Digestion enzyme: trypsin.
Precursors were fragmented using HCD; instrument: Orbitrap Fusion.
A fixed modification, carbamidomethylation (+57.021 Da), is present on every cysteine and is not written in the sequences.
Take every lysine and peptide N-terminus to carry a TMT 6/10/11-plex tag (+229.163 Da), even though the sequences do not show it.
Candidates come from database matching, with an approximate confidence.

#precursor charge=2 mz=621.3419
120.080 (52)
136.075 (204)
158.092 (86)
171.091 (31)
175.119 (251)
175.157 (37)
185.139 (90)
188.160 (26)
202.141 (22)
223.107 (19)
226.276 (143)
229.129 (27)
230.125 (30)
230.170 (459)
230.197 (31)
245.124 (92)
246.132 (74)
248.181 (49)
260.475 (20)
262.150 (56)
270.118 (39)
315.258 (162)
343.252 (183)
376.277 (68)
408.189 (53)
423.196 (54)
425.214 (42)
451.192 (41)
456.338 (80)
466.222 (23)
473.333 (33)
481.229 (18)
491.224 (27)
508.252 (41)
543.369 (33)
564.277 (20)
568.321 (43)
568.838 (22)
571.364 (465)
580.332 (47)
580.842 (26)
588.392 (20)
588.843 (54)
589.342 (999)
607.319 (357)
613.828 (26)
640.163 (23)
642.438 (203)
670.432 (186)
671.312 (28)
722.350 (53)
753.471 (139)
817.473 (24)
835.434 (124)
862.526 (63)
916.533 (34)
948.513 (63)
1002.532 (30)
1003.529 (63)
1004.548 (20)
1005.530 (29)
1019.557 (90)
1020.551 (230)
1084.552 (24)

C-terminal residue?
R, that is, arginine.

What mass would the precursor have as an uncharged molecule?
1240.669 Da, where the mass equals 2 times (m/z − 1.00728).

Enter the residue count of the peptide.
Its length is 8 residues.

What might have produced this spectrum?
{"ILDVM[Oxidation]YSR": 0.99}

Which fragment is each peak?
589.342 (precursor-64^2); 571.364 (b3); 230.170 (tag ion); 607.319 (y5-64); 175.119 (y1); 136.075 (imm Y); 642.438 (a4); 670.432 (b4); 343.252 (b1); 315.258 (a1); 753.471 (b5-64); 835.434 (y7-64); 245.124 (y2-17); 158.092 (y1-17); 456.338 (b2); 262.150 (y2); 408.189 (y3-17); 722.350 (y6-64); 425.214 (y3); 508.252 (y4-64); 916.533 (b6-64); 543.369 (a3); 671.312 (y5); 817.473 (b5)